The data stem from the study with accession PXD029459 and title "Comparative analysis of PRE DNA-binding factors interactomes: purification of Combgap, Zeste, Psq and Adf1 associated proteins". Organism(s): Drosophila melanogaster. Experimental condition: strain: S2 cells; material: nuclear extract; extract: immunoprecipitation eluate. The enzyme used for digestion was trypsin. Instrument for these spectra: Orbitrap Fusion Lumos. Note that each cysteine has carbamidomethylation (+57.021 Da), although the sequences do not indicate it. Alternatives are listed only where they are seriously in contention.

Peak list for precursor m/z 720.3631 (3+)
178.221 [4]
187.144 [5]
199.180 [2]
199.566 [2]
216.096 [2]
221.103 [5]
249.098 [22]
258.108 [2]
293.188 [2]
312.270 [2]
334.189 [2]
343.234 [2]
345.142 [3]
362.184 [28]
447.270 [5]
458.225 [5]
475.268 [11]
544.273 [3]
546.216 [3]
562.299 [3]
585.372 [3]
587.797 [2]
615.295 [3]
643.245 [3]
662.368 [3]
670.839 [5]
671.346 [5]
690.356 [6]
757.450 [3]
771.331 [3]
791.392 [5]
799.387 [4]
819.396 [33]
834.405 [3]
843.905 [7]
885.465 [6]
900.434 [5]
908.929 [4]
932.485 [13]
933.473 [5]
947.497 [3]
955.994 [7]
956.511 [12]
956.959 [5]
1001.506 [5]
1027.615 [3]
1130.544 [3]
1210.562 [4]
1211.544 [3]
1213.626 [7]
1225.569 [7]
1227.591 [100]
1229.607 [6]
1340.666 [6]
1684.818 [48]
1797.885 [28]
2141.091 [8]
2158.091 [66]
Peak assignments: 216.10 = internal SQ | 221.10 = a2 | 249.10 = b2 | 258.11 = internal QE | 293.19 = y5^2 | 334.19 = a3 | 343.23 = y3 | 345.14 = internal SQE | 362.18 = b3 | 447.27 = a4 | 458.23 = b8-17^2 | 475.27 = b4 | 562.30 = b5 | 585.37 = y5 | 670.84 = y11^2 | 671.35 = y11^2 iso1 | 690.36 = b6 | 771.33 = internal PEDWDK | 799.39 = y13^2 | 819.40 = b7 | 834.41 = y14-17^2 | 908.93 = b15^2 | 932.49 = b8 | 955.99 = y16^2 | 1001.51 = y8 | 1130.54 = y9 | 1210.56 = y10-17 | 1227.59 = y10 | 1340.67 = y11 | 1684.82 = y14 | 1797.89 = y15
ID: [-17.0265]-QHLLSQELPEDWDKNPVK - near certain
Modified residues: cyclisation to pyroglutamate on the N-terminus
Monoisotopic mass: 2158.0695 Da
Explained intensity: 67%
Bond coverage: 11 of 17
Source protein: Protein disulfide-isomerase (Pdi, P54399)
Location: 353-370
Observed mass: 2158.067 Da
Residues whose order the peaks leave open: Q1-H2, D11-D13, K14-N15, P16-K18